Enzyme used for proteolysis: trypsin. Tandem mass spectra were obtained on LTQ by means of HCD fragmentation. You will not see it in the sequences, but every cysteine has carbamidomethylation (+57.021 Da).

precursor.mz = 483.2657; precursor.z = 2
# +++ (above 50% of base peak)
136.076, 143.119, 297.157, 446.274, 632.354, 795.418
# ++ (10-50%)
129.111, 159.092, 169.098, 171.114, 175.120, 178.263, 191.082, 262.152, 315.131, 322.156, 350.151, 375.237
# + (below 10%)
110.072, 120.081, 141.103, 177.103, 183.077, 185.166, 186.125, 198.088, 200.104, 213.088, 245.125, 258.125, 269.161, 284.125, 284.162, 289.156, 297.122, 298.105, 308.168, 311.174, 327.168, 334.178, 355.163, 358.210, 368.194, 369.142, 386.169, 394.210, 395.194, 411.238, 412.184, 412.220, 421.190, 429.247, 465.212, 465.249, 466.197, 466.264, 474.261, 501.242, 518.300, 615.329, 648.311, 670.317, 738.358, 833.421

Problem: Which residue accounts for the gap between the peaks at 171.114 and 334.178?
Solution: Observed difference: 163.064. Matching residue: tyrosine (Y). Residue mass: 163.063.

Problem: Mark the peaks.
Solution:
175.120,y1 +R
262.152,y2 +S
375.237,y3 +L
446.274,y4 +A
632.354,y5 +W
795.418,y6 +Y
171.114,b2 +GI
334.178,b3 +Y
245.125,y2-17
358.210,y3-17
429.247,y4-17
615.329,y5-17
308.168,y5-17^2
143.119,a2
474.261,precursor-18^2
258.125,internal WA
322.156,internal YW-28
350.151,internal YW
421.190,internal YWA
136.076,imm. Y
159.092,imm. W

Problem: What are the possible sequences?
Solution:
* GIYWALSR (99%)

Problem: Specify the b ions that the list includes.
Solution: b2 and b3.

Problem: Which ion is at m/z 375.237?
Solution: m/z 375.237: y3, the last 3 residues (LSR), charge 1+.

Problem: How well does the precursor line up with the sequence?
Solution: The calculated m/z comes out at 483.2638, for an error of +3.9 ppm.

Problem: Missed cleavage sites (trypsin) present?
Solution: It has none.